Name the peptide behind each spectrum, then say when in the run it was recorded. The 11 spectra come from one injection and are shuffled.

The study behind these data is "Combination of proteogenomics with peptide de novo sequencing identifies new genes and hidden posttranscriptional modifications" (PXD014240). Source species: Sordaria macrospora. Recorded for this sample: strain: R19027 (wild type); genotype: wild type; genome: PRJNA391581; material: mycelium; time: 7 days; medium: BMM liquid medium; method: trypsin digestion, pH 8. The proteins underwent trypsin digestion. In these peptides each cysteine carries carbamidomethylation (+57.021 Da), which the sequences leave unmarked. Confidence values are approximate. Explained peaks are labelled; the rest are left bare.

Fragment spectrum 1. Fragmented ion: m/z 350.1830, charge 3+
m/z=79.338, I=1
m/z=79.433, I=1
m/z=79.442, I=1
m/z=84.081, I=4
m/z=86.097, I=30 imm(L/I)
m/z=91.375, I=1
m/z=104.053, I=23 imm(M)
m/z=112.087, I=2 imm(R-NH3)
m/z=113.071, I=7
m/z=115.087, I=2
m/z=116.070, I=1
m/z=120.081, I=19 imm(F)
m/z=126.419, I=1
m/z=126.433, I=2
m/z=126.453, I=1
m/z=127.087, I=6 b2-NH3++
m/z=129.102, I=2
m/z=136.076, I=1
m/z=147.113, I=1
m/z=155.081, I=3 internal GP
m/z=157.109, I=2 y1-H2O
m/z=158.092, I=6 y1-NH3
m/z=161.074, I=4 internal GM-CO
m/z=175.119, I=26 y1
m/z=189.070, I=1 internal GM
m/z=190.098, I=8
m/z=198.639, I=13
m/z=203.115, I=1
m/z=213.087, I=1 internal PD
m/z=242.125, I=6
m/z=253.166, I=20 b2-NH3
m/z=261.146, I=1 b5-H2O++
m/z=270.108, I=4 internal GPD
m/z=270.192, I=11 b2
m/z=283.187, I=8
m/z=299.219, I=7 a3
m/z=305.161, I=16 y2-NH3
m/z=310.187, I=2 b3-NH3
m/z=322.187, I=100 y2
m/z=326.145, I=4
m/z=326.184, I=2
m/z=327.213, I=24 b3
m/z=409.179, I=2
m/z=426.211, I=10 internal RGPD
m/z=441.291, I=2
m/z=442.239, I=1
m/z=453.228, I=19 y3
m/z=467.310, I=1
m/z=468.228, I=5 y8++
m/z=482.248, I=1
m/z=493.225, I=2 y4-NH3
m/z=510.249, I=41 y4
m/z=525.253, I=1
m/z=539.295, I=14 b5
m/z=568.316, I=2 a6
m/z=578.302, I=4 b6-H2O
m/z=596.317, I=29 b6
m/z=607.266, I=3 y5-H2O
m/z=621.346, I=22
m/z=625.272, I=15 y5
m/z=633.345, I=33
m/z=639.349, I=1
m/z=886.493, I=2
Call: LRGPDGMFR (0.99)
Eluted at 24.1 min

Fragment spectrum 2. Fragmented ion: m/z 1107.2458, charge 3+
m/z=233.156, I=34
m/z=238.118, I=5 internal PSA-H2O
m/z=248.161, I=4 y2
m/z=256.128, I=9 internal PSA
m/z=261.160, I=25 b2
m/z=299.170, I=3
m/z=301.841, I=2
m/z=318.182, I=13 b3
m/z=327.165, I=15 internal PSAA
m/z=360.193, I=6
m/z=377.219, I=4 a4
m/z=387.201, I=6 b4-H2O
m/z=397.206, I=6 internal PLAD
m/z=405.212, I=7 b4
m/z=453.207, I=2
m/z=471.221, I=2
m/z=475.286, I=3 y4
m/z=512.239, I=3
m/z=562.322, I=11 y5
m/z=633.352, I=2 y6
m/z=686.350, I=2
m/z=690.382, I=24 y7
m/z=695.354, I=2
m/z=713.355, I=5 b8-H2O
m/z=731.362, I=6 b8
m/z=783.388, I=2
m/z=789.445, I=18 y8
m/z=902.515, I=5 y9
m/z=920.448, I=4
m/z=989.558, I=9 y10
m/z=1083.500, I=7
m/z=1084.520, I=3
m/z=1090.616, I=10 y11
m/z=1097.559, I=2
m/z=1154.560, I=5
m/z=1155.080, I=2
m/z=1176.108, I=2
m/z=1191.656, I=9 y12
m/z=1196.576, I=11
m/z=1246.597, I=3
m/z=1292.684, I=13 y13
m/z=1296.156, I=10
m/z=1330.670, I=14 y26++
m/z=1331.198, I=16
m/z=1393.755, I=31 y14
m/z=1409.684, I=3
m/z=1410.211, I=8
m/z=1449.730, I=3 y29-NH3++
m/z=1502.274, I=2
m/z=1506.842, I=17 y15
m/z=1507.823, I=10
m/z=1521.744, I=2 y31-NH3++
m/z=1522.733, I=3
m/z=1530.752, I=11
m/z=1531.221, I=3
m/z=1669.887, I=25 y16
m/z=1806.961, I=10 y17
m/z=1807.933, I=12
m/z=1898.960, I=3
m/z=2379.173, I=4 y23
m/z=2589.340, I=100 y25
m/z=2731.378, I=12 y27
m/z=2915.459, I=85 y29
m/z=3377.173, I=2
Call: FLGSPSAAPLADDASLHYITTTTSIVGASNITK (0.99)
Eluted at 82.2 min

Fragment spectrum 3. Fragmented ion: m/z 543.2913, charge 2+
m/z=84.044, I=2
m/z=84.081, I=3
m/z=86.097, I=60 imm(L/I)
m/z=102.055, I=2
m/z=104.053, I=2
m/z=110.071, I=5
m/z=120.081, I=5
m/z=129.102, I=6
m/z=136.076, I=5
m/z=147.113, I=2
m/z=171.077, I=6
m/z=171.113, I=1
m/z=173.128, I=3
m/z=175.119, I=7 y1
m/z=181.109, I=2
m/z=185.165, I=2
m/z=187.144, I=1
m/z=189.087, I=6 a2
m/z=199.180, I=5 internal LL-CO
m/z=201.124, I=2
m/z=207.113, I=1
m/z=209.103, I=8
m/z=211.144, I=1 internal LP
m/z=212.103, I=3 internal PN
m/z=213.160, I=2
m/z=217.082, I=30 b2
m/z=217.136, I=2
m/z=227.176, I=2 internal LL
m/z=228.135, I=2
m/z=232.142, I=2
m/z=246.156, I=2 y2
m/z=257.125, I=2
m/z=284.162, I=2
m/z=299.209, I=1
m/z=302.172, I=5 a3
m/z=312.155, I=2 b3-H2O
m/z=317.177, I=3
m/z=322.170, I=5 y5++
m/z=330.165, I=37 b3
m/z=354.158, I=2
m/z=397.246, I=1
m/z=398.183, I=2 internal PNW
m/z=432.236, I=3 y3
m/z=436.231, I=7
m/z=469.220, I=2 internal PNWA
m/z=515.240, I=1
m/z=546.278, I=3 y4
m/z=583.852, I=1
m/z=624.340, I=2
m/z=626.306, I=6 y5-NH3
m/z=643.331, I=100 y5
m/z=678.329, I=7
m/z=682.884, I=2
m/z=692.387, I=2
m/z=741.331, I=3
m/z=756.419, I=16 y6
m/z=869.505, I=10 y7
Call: TDLLPNWAR (0.99)
Eluted at 56.8 min

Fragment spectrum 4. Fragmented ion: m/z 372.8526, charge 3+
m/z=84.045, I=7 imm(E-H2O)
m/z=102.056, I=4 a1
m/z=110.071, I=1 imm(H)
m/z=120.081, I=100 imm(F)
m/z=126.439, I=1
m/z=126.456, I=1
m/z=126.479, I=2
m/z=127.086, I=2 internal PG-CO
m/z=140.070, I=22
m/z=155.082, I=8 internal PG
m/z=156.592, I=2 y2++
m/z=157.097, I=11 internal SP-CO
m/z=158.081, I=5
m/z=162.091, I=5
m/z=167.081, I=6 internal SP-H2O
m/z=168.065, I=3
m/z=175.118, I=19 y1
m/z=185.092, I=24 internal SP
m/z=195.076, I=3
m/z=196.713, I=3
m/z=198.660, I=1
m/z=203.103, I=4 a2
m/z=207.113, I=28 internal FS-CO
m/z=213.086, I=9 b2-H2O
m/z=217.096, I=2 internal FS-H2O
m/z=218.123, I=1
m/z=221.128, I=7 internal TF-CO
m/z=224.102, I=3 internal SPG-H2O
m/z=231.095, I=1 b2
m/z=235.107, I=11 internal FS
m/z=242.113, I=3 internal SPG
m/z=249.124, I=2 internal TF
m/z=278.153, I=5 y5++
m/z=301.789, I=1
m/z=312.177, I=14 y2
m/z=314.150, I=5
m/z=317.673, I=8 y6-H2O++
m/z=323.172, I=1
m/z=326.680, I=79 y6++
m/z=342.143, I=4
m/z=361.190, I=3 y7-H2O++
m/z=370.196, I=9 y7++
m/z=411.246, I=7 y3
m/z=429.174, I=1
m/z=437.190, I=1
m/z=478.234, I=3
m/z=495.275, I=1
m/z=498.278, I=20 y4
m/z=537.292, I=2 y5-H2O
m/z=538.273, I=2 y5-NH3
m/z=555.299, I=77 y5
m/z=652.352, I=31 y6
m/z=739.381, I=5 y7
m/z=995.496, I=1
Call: ETFSPGSVHR (0.99)
Eluted at 12.5 min

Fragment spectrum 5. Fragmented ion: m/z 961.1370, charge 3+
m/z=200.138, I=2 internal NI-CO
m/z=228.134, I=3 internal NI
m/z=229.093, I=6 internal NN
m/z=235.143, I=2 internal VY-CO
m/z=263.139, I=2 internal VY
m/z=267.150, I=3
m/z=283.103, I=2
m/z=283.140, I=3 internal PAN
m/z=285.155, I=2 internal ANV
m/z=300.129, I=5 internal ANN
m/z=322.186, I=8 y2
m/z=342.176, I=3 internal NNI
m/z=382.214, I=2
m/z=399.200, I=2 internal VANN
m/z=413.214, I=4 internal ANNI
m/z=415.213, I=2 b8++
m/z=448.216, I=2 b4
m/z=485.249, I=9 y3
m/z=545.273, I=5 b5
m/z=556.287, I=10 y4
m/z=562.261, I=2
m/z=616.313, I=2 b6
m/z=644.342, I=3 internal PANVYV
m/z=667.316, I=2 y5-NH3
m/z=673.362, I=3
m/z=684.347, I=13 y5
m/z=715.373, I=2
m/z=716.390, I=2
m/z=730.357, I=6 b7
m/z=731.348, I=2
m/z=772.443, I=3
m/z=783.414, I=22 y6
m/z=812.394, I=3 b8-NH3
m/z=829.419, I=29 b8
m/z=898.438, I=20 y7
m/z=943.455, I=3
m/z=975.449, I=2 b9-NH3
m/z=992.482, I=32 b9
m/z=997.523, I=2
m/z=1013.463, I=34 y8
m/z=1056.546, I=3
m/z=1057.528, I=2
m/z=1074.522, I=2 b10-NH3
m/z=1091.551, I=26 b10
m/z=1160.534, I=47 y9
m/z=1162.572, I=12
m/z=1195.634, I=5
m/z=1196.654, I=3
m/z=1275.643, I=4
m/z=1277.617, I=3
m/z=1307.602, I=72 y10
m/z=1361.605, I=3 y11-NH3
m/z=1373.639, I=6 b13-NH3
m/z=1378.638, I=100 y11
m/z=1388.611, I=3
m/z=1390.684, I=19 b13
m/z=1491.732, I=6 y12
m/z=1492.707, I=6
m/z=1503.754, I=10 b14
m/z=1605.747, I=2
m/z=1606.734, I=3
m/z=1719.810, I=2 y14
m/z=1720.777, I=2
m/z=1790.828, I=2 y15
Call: DGFKPANVYVANNIAFFDDVQAYFR (0.99)
Eluted at 101.6 min

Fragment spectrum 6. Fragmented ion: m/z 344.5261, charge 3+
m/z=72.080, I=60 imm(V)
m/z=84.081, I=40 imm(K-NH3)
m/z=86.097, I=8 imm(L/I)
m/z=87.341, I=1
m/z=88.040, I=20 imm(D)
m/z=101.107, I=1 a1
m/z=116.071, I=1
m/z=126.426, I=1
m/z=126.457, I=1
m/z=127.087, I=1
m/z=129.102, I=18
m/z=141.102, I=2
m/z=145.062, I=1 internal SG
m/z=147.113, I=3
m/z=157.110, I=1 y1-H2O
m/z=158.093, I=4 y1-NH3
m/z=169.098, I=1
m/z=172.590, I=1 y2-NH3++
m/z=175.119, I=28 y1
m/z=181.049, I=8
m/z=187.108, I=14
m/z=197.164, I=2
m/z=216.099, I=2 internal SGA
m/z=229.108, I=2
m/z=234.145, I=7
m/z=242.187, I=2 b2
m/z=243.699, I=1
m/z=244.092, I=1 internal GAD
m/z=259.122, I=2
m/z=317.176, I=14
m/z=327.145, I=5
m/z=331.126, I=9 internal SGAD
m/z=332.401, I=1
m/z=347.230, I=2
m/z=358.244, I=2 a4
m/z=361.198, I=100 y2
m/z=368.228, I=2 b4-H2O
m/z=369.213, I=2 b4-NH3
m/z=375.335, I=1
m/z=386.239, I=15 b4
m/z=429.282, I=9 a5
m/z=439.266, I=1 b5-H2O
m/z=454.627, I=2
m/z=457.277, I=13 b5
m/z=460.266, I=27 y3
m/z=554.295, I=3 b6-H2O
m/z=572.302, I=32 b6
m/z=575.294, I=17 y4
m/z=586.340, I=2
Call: KLSGADVWR (0.99)
Eluted at 18.8 min

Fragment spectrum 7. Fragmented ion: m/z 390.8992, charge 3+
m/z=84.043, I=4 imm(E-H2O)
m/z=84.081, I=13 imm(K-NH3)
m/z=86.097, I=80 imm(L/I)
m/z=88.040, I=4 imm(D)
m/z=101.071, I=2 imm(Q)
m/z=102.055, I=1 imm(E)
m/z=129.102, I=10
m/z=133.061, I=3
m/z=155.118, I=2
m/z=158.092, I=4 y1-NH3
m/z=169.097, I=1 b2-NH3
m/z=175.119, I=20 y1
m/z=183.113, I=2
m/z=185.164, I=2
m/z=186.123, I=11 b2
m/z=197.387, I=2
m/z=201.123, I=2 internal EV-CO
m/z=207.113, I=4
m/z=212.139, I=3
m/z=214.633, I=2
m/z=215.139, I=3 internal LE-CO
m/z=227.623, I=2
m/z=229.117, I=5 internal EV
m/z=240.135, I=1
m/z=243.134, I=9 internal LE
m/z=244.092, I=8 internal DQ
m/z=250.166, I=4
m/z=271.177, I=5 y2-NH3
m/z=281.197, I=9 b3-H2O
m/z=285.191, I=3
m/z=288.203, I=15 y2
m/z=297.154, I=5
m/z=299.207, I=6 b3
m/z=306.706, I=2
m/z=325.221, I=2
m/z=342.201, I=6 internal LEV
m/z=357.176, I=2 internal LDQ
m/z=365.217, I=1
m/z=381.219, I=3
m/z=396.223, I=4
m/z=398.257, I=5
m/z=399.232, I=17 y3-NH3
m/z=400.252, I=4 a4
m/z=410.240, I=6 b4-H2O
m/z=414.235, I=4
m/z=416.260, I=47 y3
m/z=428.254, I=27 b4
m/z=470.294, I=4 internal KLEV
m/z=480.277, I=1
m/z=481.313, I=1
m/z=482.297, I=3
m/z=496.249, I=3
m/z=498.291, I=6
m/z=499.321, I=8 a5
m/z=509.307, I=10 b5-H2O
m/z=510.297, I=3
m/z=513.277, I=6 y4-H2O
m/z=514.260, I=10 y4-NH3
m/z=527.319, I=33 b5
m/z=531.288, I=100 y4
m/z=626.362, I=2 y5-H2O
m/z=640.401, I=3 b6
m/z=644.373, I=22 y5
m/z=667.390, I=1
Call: GKLEVLDQLR (0.99)
Eluted at 38.5 min

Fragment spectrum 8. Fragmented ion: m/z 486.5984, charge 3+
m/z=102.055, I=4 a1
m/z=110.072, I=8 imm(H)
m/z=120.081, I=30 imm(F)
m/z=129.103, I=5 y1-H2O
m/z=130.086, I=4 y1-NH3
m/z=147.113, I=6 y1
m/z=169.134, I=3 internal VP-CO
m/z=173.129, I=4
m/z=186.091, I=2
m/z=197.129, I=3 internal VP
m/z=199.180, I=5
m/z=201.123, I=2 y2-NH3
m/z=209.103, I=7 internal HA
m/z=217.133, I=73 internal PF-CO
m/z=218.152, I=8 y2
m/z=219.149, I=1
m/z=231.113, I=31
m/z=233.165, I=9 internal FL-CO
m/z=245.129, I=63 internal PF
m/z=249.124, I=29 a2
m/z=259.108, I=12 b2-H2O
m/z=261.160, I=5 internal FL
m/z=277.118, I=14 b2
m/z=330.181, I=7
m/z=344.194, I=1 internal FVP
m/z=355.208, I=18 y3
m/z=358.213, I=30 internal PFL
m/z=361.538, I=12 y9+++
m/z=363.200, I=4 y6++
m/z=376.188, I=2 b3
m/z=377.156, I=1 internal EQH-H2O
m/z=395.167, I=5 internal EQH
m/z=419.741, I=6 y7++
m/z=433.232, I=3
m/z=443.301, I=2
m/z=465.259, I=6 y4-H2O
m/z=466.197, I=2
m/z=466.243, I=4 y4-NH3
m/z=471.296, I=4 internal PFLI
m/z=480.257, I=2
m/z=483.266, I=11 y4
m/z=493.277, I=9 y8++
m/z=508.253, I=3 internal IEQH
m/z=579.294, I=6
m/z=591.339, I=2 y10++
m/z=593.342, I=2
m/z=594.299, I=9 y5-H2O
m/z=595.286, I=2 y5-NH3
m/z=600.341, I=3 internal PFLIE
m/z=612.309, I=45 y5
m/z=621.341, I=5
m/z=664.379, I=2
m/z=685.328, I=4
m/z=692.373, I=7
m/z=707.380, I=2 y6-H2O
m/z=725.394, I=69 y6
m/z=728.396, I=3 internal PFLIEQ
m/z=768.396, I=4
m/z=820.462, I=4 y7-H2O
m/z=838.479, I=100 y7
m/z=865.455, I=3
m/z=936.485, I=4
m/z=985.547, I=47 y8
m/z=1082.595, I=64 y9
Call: EFVPFLIEQHAK (0.99)
Eluted at 58.5 min

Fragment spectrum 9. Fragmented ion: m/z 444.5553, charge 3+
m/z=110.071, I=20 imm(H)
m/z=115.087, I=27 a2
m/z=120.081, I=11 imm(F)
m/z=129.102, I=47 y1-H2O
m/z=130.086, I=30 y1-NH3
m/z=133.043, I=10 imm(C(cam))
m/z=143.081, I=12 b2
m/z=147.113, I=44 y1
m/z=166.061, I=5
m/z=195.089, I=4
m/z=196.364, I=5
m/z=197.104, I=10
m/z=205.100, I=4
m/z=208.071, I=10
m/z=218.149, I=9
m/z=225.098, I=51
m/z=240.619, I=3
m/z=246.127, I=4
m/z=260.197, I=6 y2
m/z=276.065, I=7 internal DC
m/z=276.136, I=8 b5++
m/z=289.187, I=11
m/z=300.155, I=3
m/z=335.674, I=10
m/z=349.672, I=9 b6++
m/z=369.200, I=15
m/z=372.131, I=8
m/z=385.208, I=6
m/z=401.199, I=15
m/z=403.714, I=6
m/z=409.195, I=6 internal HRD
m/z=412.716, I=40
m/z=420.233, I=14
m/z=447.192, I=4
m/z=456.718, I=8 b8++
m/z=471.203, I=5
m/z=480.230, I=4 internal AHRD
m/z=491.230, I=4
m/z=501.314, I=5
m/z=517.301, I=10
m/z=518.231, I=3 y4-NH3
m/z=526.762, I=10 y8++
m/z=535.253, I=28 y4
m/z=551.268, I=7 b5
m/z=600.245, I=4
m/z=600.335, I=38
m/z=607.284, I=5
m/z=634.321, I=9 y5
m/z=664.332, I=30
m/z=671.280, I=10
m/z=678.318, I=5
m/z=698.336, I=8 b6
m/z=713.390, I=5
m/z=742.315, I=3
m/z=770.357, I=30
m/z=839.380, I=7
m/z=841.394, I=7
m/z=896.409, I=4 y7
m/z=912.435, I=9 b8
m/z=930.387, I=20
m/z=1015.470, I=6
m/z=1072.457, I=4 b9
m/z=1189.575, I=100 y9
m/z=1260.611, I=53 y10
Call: AAHRDFVDCLK (0.99)
Eluted at 16.3 min

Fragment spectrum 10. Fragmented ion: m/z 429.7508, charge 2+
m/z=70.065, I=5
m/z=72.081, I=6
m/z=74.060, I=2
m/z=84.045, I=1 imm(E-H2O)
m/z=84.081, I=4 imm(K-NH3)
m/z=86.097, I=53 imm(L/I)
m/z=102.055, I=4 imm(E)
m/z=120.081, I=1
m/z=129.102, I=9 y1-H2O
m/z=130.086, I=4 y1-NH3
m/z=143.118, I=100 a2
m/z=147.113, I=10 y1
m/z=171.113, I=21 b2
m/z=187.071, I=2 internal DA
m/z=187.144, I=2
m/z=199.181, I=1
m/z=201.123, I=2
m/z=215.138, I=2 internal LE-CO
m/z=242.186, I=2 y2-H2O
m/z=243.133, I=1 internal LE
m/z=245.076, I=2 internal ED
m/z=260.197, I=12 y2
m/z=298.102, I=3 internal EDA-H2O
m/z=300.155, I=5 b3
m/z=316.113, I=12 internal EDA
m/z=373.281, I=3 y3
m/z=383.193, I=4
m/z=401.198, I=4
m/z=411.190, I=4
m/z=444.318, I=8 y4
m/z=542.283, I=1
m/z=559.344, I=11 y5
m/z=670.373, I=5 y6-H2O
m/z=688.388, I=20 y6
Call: GLEDALIK (0.99)
Eluted at 42.5 min

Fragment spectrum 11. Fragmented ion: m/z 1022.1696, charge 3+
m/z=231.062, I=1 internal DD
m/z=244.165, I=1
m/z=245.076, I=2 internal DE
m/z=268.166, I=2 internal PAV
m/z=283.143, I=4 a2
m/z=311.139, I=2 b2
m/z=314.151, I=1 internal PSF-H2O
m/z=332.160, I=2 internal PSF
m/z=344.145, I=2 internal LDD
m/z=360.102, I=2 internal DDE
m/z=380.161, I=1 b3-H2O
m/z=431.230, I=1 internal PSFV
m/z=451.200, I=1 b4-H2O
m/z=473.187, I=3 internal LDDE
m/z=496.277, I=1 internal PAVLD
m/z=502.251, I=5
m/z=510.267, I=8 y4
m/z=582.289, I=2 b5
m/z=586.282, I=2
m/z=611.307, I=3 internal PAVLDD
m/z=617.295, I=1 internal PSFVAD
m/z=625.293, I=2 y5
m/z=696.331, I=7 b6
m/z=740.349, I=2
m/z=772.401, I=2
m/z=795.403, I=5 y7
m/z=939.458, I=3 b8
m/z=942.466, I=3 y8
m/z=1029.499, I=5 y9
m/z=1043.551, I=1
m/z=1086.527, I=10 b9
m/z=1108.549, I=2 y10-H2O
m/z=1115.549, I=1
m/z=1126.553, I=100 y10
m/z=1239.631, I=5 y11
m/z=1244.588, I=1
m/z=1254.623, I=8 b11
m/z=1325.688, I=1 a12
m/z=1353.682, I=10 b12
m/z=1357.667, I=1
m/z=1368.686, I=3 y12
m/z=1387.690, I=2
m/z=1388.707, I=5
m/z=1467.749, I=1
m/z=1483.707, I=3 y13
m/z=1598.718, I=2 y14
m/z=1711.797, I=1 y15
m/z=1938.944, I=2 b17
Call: YFSAINKDFPAVLDDEIPSFVADTAYR (0.99)
Eluted at 94.8 min